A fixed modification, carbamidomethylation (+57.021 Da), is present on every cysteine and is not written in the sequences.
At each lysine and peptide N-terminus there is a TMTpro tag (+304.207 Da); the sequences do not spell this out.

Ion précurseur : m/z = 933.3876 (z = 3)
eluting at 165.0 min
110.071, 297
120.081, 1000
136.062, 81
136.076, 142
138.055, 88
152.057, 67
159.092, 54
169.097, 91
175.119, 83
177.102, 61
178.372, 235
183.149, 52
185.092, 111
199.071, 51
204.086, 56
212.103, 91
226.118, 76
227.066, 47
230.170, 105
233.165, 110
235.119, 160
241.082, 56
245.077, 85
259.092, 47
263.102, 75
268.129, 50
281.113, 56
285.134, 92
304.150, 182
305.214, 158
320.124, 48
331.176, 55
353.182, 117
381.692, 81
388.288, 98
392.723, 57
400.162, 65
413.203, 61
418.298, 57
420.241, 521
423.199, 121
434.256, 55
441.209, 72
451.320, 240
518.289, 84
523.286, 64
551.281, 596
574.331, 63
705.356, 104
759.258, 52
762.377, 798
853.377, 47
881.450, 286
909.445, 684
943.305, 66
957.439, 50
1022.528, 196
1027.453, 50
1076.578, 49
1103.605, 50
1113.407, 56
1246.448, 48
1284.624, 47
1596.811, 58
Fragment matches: imm H = 110.071, imm F = 120.081, internal PS = 185.092, y4-H2O(2+) = 212.103, internal DE-H2O = 227.066, internal HP = 235.119, internal DE = 245.077, internal FD = 263.102, internal FH = 285.134, y3 = 304.150, whole tag = 305.214, internal FDG = 320.124, internal DFH = 400.162, b1 = 420.241, y4-H2O = 423.199, y4 = 441.209, a2 = 523.286, b2 = 551.281, b4 = 705.356, b5 = 762.377, a6 = 881.450, b6 = 909.445, b7 = 1022.528, y11-H3PO4 = 1246.448, b9 = 1284.624
Assignment: DMPGGFLFDGLS[Phospho]DDEDDFHPST, probable
PTMs: phosphorylation on S12; Formula: C113[13C]7H170N25[15N]2O46PS; Theoretical neutral mass: 2797.1427 Da; Error: -0.6 ppm; Explained intensity: 66%; Source protein: Ubiquitin-like protein 7 (Ubl7, Q91W67); Location: 219-240; Peptide ends: one end was not made by the enzyme; Residues whose order the peaks leave open: P3-G4, F8-D9, G10-F18, P20-T22

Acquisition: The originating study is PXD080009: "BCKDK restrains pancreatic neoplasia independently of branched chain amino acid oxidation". The sample derives from Mus musculus. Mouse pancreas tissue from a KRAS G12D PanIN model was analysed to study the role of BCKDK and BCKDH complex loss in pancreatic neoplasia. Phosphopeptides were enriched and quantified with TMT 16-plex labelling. Sample details: material: pancreas tissue; extract: phosphopeptide enrichment (Fe-NTA). Enzymatic digestion was performed using trypsin. Spectra were recorded on Orbitrap Fusion Lumos using HCD fragmentation.